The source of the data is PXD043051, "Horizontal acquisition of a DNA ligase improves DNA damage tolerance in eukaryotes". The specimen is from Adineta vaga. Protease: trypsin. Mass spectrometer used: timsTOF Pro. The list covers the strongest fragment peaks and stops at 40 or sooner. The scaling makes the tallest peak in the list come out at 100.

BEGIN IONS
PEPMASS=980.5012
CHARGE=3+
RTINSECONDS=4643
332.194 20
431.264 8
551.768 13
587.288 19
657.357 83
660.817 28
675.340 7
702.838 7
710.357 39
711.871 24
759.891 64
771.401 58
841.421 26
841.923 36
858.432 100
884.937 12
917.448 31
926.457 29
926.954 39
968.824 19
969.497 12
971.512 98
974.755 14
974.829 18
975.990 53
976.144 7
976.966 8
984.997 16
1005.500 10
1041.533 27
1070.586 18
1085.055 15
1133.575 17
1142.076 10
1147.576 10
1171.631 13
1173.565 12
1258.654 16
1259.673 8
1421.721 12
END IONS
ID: RFEELGQNQAFVVYSTVLSNPEVQGK
Est. probability: 99%
Alternatives: none close
Modifications: none | Monoisotopic mass: 2938.4825 Da | Share of listed intensity explained: 86% | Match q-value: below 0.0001 | Order taken from the database: R1-L5, G6-Q9, P21-E22, Q24-K26
Annotated peaks:
* 858.432 = y8
* 971.512 = y9
* 657.357 = y6
* 759.891 = b13 2+
* 771.401 = y7
* 975.990 = b17-H2O 2+
* 926.954 = b16-NH3 2+
* 710.357 = b12 2+
* 841.923 = b14 2+ 13C
* 926.457 = b16-H2O 2+
* 660.817 = b11 2+
* 1041.533 = b18 2+
* 841.421 = b14 2+
* 332.194 = y3
* 587.288 = b10 2+
* 974.829 = precursor-NH3 3+
* 1070.586 = y10
* 1133.575 = b20-NH3 2+
* 1258.654 = y12
* 984.997 = b17 2+
* 1085.055 = b19 2+
* 551.768 = b9 2+
* 1171.631 = y11
* 884.937 = b15 2+
* 1173.565 = b10
* 1421.721 = y13
* 1142.076 = b20 2+
* 431.264 = y4
* 675.340 = b5